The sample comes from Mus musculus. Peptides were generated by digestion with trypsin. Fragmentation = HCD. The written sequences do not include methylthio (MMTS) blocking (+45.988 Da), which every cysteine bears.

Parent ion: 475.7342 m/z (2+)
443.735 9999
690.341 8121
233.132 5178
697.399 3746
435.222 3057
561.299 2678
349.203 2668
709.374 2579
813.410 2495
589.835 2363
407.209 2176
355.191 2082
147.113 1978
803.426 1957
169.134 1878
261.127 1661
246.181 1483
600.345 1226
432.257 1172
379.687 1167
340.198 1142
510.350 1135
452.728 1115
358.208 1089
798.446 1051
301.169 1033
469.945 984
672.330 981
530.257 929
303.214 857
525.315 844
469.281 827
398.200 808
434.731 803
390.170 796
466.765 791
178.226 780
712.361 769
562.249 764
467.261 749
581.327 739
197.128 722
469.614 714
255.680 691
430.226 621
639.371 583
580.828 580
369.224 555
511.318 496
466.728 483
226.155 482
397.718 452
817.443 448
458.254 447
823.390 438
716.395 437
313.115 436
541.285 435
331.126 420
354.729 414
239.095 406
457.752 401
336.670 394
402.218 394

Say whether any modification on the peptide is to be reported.
Yes - oxidation on M1.

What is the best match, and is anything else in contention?
#1 M[+15.9949]LEEERK (confidence 0.99)

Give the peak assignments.
  147.113 y1 +K
  303.214 y2 +R
  432.257 y3 +E
  561.299 y4 +E
  690.341 y5 +E
  803.426 y6 +L
  402.218 y6++
  261.127 b2 +M[+15.9949]L
  390.170 b3 +E
  672.330 y5-H2O
  336.670 y5-H2O++
  197.128 b2-CH4SO
  233.132 a2
  443.735 precursor-CH4SO++
  466.728 precursor-H2O++

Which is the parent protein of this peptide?
Probable ATP-dependent RNA helicase DDX23 (Ddx23, D3Z0M9), residues 186 to 192.

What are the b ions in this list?
b2 and b3.